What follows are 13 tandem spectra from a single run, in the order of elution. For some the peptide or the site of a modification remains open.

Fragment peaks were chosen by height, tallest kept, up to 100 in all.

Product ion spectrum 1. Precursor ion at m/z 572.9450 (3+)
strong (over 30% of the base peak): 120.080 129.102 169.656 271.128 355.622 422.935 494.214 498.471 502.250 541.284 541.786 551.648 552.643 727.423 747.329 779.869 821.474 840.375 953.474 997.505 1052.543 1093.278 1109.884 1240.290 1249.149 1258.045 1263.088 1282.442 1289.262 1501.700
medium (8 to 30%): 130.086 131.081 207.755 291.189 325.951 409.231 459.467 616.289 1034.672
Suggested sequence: ASGNYATVISHNPET(+27.99)K, probability 40%
Observed mass: 1715.813 Da
Fragment ions:
- 502.25: y4
- 616.29: y5
- 840.38: y7
- 953.47: y8
- 1052.54: y9
- 1501.70: y13
- 779.87: y14(2+)
- 129.10: y1-H2O
- 130.09: y1-NH3
- 747.33: b8-NH3
- 131.08: a2

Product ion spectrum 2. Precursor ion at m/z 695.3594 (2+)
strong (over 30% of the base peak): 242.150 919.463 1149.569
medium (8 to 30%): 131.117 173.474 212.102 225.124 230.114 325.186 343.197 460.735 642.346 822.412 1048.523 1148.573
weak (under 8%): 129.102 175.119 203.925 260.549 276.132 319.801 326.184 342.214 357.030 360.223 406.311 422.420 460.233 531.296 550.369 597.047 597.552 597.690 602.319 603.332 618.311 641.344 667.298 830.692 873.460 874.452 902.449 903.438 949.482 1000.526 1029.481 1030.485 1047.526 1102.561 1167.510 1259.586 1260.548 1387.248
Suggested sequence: IQTQPGYANT(+27.99)LR, probability 85%
Modified residues: formylation on T10
Protein: Solute carrier family 25 member 3 (Slc25a3, Q8VEM8)
Protein positions: 185-196
Taxon: Mus musculus
Observed mass: 1388.704 Da
Fragment ions:
- 175.12: y1
- 531.30: y4
- 602.32: y5
- 822.41: y7
- 919.46: y8
- 460.23: y8(2+)
- 1047.53: y9
- 1148.57: y10
- 242.15: b2
- 343.20: b3
- 902.45: y8-NH3
- 1030.49: y9-NH3
- 1259.59: y11-NH3
- 225.12: b2-NH3
- 325.19: b3-H2O
- 212.10: internal QT-H2O
- 230.11: internal QT

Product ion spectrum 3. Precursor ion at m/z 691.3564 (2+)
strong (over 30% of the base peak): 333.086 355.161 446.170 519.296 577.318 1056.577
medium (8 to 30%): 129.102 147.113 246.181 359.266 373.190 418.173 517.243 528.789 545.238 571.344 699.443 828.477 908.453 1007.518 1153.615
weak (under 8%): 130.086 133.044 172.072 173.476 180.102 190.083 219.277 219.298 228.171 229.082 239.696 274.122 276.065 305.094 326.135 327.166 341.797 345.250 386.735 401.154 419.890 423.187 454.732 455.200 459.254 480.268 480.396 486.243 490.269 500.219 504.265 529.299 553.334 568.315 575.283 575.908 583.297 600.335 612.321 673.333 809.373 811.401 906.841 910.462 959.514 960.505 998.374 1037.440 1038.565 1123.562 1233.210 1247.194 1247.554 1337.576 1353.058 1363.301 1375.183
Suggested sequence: (+27.99)-EAPPMEKPEVVK, probability 85%
Modified residues: formylation on the N-terminus
Protein: Small ribosomal subunit protein uS19 (Rps15, P62843)
Protein positions: 66-77
Taxon: Mus musculus
Observed mass: 1380.698 Da
Fragment ions:
- 147.11: y1
- 246.18: y2
- 345.25: y3
- 571.34: y5
- 699.44: y6
- 828.48: y7
- 959.51: y8
- 480.27: y8(2+)
- 1056.58: y9
- 528.79: y9(2+)
- 1153.62: y10
- 577.32: y10(2+)
- 229.08: b2
- 326.14: b3
- 423.19: b4
- 129.10: y1-H2O
- 130.09: y1-NH3
- 228.17: y2-H2O
- 553.33: y5-H2O
- 1038.57: y9-H2O
- 568.32: y10-H2O(2+)

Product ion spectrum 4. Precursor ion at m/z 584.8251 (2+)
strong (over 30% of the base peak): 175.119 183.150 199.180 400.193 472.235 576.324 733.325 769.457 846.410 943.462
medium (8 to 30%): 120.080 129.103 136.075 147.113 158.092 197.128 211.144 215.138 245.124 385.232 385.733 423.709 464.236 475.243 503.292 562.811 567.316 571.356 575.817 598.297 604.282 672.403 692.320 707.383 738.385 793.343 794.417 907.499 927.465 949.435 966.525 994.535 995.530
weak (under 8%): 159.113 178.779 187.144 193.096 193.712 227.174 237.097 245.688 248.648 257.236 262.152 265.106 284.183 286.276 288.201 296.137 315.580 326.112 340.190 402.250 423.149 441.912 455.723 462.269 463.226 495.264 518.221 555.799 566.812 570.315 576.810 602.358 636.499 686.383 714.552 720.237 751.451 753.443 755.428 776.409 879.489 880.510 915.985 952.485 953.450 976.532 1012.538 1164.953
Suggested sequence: (+27.99)-TNRPPLSLSR, probability 75% / T(+27.99)NRPPLSLSR, probability 10%
Protein: Large ribosomal subunit protein eL18 (Rpl18, P35980)
Protein positions: 56-65
Taxon: Mus musculus
Observed mass: 1167.636 Da
Fragment ions for the leading candidate:
- 175.12: y1
- 262.15: y2
- 462.27: y4
- 672.40: y6
- 769.46: y7
- 385.23: y7(2+)
- 400.19: b3
- 707.38: b6
- 794.42: b7
- 907.50: b8
- 994.54: b9
- 158.09: y1-NH3
- 245.12: y2-NH3
- 751.45: y7-H2O
- 776.41: b7-H2O
- 575.82: parent-H2O(2+)

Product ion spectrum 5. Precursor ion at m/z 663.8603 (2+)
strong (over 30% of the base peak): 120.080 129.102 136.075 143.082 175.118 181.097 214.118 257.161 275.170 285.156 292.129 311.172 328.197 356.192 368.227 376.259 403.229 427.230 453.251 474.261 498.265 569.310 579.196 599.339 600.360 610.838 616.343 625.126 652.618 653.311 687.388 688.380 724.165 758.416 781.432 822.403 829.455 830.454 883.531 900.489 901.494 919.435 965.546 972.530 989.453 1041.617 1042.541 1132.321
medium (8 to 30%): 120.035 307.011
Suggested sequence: AAAAAAAAAAAAAGAAGK, probability 99%
Modified residues: none
Protein: Solute carrier family 12 member 2 (Slc12a2, P55012)
Protein positions: 92-109
Taxon: Mus musculus
Observed mass: 1325.706 Da
Fragment ions:
- 275.17: y3
- 403.23: y5
- 474.26: y6
- 616.34: y8
- 687.39: y9
- 758.42: y10
- 829.46: y11
- 900.49: y12
- 143.08: b2
- 214.12: b3
- 285.16: b4
- 356.19: b5
- 427.23: b6
- 498.27: b7
- 569.31: b8
- 129.10: y1-H2O
- 257.16: y3-H2O
- 328.20: y4-H2O

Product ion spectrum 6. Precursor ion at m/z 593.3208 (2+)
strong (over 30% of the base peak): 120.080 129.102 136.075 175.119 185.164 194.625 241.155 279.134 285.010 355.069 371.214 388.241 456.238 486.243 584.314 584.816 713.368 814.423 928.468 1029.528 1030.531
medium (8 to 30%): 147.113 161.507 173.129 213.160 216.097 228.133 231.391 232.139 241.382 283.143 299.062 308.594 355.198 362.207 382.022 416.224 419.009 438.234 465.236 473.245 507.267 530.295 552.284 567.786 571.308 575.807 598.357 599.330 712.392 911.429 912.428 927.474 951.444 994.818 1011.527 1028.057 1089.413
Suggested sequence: (+27.99)-VLNTNIDGRR, probability 85%
Modified residues: formylation on the N-terminus
Observed mass: 1184.627 Da
Fragment ions:
- 175.12: y1
- 388.24: y3
- 416.22: y7(2+)
- 473.25: y8(2+)
- 241.16: b2
- 355.20: b3
- 456.24: b4
- 1011.53: b9
- 371.21: y3-NH3
- 486.24: y4-NH3
- 599.33: y5-NH3
- 712.39: y6-H2O
- 713.37: y6-NH3
- 814.42: y7-NH3
- 927.47: y8-H2O
- 928.47: y8-NH3
- 438.23: b4-H2O
- 552.28: b5-H2O
- 213.16: a2
- 584.31: parent-H2O(2+)
- 584.82: parent-NH3(2+)
- 216.10: internal NT
- 228.13: internal LN

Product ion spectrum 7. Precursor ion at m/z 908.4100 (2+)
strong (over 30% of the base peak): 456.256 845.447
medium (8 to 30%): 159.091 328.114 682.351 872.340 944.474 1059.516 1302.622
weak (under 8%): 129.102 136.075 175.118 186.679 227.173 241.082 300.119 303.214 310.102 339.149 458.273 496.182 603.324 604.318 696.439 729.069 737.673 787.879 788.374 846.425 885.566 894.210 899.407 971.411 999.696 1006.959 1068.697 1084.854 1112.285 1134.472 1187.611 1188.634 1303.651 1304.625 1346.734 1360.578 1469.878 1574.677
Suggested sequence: (+27.99)-PDSWDKDVYPEPPSR, probability 85%
Modified residues: formylation on the N-terminus
Protein: NADH dehydrogenase [ubiquinone] 1 beta subcomplex subunit 10 (Ndufb10, Q9DCS9)
Protein positions: 2-16
Taxon: Mus musculus
Observed mass: 1814.805 Da
Fragment ions:
- 175.12: y1
- 456.26: y4
- 682.35: y6
- 944.47: y8
- 1059.52: y9
- 1187.61: y10
- 1302.62: y11
- 788.37: y13(2+)
- 241.08: b2
- 328.11: b3
- 872.34: b7
- 971.41: b8
- 1134.47: b9
- 1360.58: b11
- 310.10: b3-H2O
- 496.18: b4-H2O
- 300.12: a3
- 899.41: parent-H2O(2+)
- 136.08: immonium Y
- 159.09: immonium W

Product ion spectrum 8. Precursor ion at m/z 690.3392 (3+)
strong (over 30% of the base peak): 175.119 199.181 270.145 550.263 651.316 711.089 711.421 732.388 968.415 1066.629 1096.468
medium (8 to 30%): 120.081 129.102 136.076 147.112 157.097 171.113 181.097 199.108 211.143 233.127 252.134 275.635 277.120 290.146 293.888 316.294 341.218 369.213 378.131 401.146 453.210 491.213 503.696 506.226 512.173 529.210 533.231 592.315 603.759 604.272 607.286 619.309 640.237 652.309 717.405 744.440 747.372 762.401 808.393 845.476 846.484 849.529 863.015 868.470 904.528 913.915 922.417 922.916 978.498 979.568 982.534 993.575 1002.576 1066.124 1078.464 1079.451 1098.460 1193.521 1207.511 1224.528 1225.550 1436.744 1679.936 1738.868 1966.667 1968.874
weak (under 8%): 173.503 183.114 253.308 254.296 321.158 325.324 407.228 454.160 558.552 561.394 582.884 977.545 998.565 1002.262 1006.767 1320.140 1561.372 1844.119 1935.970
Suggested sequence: LIKDDFLQQN(-17.03)GYTPYDR, probability 70%
Observed mass: 2067.996 Da
Fragment ions:
- 175.12: y1
- 290.15: y2
- 453.21: y3
- 550.26: y4
- 275.64: y4(2+)
- 651.32: y5
- 968.42: y8
- 1096.47: y9
- 1224.53: y10
- 732.39: b6
- 845.48: b7
- 533.23: y4-NH3
- 1078.46: y9-H2O
- 1079.45: y9-NH3
- 1207.51: y10-NH3
- 603.76: y10-H2O(2+)
- 619.31: b11-H2O(2+)
- 199.18: a2
- 378.13: internal DDF
- 491.21: internal DDFL
- 506.23: internal KDDF
- 120.08: immonium F
- 136.08: immonium Y
- 846.48: b7 M+1

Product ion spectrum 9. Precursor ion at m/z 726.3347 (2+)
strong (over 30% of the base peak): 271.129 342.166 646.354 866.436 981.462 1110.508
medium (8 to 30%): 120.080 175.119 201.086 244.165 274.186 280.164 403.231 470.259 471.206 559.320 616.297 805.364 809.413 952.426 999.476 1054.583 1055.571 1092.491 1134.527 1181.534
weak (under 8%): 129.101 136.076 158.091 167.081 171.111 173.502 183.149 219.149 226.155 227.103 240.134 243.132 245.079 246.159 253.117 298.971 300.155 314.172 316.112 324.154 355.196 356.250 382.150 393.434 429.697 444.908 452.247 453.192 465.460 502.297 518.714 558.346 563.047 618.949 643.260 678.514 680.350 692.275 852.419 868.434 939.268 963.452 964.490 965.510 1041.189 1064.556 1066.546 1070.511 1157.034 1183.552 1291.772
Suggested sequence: (+27.99)-ELAEDGYSGVEVR, probability 85%
Modified residues: formylation on the N-terminus
Protein: Small ribosomal subunit protein uS3 (Rps3, P62908)
Protein positions: 28-40
Taxon: Mus musculus
Observed mass: 1450.655 Da
Fragment ions:
- 175.12: y1
- 274.19: y2
- 403.23: y3
- 502.30: y4
- 559.32: y5
- 646.35: y6
- 809.41: y7
- 866.44: y8
- 981.46: y9
- 1110.51: y10
- 1181.53: y11
- 271.13: b2
- 342.17: b3
- 471.21: b4
- 643.26: b6
- 158.09: y1-NH3
- 963.45: y9-H2O
- 1092.49: y10-H2O
- 253.12: b2-H2O
- 324.15: b3-H2O
- 453.19: b4-H2O
- 243.13: a2
- 314.17: a3
- 201.09: internal AE
- 245.08: internal ED
- 316.11: internal AED
- 136.08: immonium Y

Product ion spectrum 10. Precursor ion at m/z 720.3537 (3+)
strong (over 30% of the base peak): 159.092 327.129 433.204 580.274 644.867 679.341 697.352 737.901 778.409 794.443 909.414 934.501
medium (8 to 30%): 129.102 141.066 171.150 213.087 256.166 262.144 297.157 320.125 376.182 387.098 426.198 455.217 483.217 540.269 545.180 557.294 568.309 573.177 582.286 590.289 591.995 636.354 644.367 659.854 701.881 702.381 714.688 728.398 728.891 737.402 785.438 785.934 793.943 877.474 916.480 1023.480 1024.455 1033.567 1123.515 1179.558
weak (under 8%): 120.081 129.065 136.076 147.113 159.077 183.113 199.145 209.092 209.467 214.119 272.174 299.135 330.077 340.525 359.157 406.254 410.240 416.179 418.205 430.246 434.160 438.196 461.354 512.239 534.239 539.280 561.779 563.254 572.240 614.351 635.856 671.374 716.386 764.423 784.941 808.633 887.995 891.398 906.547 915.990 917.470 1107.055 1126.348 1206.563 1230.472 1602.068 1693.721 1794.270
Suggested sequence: C(+39.99)DAGWLADGSVRYPISRPR, probability 40%
Observed mass: 2158.039 Da
Fragment ions:
- 272.17: y2
- 644.37: y11(2+)
- 701.88: y12(2+)
- 737.40: y13(2+)
- 793.94: y14(2+)
- 330.08: b3
- 387.10: b4
- 573.18: b5
- 635.86: y11-NH3(2+)
- 728.40: y13-H2O(2+)
- 728.89: y13-NH3(2+)
- 784.94: y14-H2O(2+)
- 785.44: y14-NH3(2+)
- 545.18: a5
- 714.69: parent-NH3(3+)
- 136.08: immonium Y
- 159.09: immonium W
- 702.38: y12(2+) M+1
- 785.93: y14-NH3(2+) M+1

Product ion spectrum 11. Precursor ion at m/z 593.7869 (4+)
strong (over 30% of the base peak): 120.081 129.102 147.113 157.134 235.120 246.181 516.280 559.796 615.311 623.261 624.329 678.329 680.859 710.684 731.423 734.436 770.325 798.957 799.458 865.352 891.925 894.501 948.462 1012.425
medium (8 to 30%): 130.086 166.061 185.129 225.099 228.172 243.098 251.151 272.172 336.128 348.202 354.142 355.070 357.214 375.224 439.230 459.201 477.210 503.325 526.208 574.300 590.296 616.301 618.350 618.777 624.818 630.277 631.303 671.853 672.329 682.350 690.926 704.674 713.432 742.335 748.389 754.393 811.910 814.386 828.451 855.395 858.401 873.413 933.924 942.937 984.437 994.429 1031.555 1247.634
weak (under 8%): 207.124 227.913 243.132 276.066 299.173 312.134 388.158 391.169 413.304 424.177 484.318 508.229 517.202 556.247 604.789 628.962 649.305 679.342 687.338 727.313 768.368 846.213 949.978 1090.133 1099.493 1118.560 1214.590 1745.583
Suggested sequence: (+27.99)-VDPHLC(+57.02)DFLESHYLDKEVK, probability 70%
Observed mass: 2371.118 Da
Fragment ions:
- 147.11: y1
- 246.18: y2
- 375.22: y3
- 503.33: y4
- 618.35: y5
- 731.42: y6
- 894.50: y7
- 1031.56: y8
- 516.28: y8(2+)
- 559.80: y9(2+)
- 1247.63: y10
- 680.86: y11(2+)
- 754.39: y12(2+)
- 811.91: y13(2+)
- 891.93: y14(2+)
- 948.46: y15(2+)
- 678.33: y16(3+)
- 710.68: y17(3+)
- 243.10: b2
- 477.21: b4
- 590.30: b5
- 865.35: b7
- 1012.43: b8
- 129.10: y1-H2O
- 130.09: y1-NH3
- 228.17: y2-H2O
- 357.21: y3-H2O
- 615.31: y10-H2O(2+)
- 671.85: y11-H2O(2+)
- 459.20: b4-H2O
- 424.18: b7-H2O(2+)
- 618.78: b10-H2O(2+)
- 207.12: internal PH-CO
- 225.10: internal SH
- 235.12: internal PH
- 243.13: internal LE
- 251.15: internal HL
- 276.07: internal C(+57.02)D
- 336.13: internal ESH-H2O
- 348.20: internal PHL
- 354.14: internal ESH
- 517.20: internal ESHY
- 526.21: internal HLC(+57.02)D
- 623.26: internal PHLC(+57.02)D
- 770.33: internal PHLC(+57.02)DF
- 120.08: immonium F

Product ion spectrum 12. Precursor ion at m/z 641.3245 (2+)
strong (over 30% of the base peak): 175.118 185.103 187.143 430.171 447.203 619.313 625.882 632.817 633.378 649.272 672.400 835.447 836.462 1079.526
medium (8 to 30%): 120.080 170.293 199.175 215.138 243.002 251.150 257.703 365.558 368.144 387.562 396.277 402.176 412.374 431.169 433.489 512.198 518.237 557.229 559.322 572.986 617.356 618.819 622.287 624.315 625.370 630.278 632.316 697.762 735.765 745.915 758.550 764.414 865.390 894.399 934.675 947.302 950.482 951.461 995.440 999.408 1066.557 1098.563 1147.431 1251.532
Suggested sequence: (+27.99)-RFDAMPFTLR, probability 90%
Modified residues: formylation on the N-terminus
Protein: Proliferation-associated protein 2G4 (Pa2g4, P50580)
Protein positions: 272-281
Taxon: Mus musculus
Observed mass: 1280.634 Da
Fragment ions:
- 175.12: y1
- 633.38: y5
- 764.41: y6
- 835.45: y7
- 950.48: y8
- 185.10: b1
- 447.20: b3
- 518.24: b4
- 649.27: b5
- 1079.53: y9-H2O
- 430.17: b3-NH3
- 632.32: parent-H2O(2+)
- 632.82: parent-NH3(2+)
- 187.14: internal TL-CO
- 215.14: internal TL
- 120.08: immonium F

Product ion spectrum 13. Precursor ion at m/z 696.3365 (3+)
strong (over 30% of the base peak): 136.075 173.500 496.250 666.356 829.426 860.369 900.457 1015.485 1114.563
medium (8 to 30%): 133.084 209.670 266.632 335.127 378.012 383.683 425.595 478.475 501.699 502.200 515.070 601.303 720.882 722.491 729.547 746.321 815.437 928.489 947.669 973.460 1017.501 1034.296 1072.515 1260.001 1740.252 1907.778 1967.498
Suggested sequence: (+27.99)-FTHGFQNIVDAYGIGTYR, probability 25% / FT(+27.99)HGFQNIVDAYGIGTYR, probability 5%
Observed mass: 2085.988 Da
Fragment ions for the leading candidate:
- 496.25: y4
- 666.36: y6
- 829.43: y7
- 900.46: y8
- 1015.49: y9
- 1114.56: y10
- 746.32: b6
- 860.37: b7
- 973.46: b8
- 1072.52: b9
- 136.08: immonium Y

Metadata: Species: Mus musculus. Digestion enzyme: trypsin. Data acquired on Orbitrap Fusion.